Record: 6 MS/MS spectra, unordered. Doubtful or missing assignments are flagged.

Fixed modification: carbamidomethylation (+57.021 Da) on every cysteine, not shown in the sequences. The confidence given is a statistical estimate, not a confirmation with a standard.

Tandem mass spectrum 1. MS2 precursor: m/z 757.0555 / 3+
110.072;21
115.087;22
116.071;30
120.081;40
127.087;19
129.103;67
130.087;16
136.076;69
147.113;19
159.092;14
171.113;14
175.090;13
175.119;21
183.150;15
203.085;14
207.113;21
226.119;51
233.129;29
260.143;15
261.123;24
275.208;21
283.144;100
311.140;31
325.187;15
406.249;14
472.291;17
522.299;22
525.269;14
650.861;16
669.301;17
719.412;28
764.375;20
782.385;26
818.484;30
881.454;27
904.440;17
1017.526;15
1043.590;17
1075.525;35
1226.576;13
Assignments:
mz,ion
110.07,immonium H
129.10,y1-H2O
130.09,y1-NH3
147.11,y1
175.09,a2
203.09,b2
275.21,y2
325.19,internal-PQV
406.25,y3
522.30,y9++
525.27,internal-PQVAE
669.30,b6
719.41,y6
764.38,b7-H2O
782.39,b7
818.48,y7
881.45,b8
1043.59,y9
1226.58,b11
First choice: AMLEHSLVE[+14.0157]SDPQVAEIMKK
Confidence: about even, 60%
Close rivals: AMLEHSLVESD[+14.0157]PQVAEIMKK (less likely, 25%)

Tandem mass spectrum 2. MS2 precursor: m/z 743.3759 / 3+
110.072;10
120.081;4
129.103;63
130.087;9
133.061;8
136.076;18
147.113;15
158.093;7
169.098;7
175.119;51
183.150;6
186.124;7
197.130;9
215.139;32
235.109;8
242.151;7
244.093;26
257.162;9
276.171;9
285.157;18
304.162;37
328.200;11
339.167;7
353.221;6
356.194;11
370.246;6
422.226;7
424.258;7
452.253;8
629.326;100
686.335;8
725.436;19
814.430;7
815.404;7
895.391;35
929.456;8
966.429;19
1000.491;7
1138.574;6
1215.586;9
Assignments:
mz,ion
129.10,y1-H2O
130.09,y1-NH3
136.08,immonium Y
147.11,y1
215.14,a2
339.17,b4-H2O
422.23,y4
686.34,y6
814.43,y7
929.46,y8
1000.49,y9
1215.59,y11
First choice: EIGGKIDEAVSQADKTYSSTK at M+1
Confidence: highly likely, 90%
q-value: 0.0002

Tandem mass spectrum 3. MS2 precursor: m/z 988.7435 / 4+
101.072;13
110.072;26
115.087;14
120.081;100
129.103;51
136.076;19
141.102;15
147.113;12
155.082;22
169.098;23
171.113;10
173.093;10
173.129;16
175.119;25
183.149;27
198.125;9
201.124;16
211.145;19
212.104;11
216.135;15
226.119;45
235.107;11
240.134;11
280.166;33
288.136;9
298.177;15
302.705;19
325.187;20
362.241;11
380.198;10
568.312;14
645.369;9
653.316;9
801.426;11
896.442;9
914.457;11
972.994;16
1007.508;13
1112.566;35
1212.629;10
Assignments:
mz,ion
101.07,immonium Q
120.08,immonium F
129.10,y1-H2O
141.10,internal-AP-CO
147.11,y1
155.08,b2-H2O
169.10,internal-AP
171.11,internal-AV
173.09,b2
173.13,internal-LS-CO
183.15,internal-PL-CO
201.12,internal-LS
211.15,internal-PL
216.14,a3
226.12,b3-H2O
235.11,internal-SF
280.17,internal-PLS-H2O
298.18,internal-PLS
325.19,internal-PQV
362.24,y3
568.31,b6
896.44,b10-H2O
914.46,b10
972.99,y17++
1007.51,y18-H3PO4++
1112.57,y20-H3PO4++
1212.63,y22-H3PO4++
First choice: ATAPQVSTSAPLSFASLPLS[+79.9663]PAVGRWDDEVEESISKK at M+1
Confidence: highly likely, 85%
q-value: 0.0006

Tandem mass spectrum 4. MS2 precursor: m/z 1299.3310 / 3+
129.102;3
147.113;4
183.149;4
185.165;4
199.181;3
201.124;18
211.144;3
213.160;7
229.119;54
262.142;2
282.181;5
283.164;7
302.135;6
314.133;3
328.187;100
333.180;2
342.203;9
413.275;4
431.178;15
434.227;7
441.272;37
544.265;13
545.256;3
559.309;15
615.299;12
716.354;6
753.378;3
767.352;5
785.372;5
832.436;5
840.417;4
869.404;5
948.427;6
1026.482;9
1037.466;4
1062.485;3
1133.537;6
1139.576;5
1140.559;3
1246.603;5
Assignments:
mz,ion
129.10,y1-H2O
147.11,y1
183.15,internal-IP-CO
185.17,internal-LV-CO
201.12,a2
211.14,internal-IP
213.16,internal-LV
229.12,b2
282.18,internal-PIA
314.13,internal-PDT
328.19,b3
342.20,internal-EVI
413.28,a4
441.27,b4
559.31,y5
840.42,y8
1026.48,y10
1139.58,y11
First choice: DLVLIPIAFTSDHIETLYELDQEVIGESGHPDTVK at M+2
Confidence: highly likely, 85%
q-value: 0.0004

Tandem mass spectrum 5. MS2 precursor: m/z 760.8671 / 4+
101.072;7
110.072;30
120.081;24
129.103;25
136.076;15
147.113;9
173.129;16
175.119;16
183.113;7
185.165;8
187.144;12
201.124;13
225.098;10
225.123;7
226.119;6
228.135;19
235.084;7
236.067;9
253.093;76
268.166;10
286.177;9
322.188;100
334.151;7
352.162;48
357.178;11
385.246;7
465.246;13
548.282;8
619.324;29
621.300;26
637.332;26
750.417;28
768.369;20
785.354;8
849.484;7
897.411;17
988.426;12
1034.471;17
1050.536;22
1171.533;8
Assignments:
mz,ion
110.07,immonium H
120.08,immonium F
136.08,immonium Y
173.13,internal-VT-CO
175.12,y1
183.11,internal-VT-H2O
201.12,internal-VT
225.10,a2
235.08,b2-H2O
253.09,b2
268.17,internal-ITA-H2O
286.18,internal-ITA
322.19,y2
334.15,b3-H2O
352.16,b3
357.18,internal-LGEG
385.25,internal-VITA
465.25,b4
548.28,b5-H2O
619.32,b6-H2O
621.30,y5
637.33,b6
750.42,b7
768.37,y6
785.35,y12++
849.48,b8
897.41,y7
988.43,y16++
1034.47,y8
1171.53,y9
First choice: DHVITALVTLGEGYHNFHHEFPSDFR at M+2
Confidence: almost certain, 98%
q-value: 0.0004

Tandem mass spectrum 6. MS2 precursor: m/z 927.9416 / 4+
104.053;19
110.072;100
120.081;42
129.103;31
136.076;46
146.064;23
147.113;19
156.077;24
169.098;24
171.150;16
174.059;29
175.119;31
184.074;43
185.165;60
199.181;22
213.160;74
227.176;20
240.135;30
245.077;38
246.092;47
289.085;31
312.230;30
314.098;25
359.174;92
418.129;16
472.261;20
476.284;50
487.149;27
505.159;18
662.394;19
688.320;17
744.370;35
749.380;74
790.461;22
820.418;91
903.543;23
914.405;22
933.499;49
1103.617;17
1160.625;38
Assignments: nothing assigned
First choice: none found

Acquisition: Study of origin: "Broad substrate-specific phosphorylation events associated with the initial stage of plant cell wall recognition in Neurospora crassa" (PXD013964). Sample: Neurospora crassa. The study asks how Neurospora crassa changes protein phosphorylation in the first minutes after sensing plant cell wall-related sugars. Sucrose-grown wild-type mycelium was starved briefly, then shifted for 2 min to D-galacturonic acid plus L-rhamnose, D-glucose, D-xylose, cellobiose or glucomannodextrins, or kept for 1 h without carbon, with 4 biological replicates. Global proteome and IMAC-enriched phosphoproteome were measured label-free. For digestion, trypsin was used. For these measurements the instrument was Q Exactive.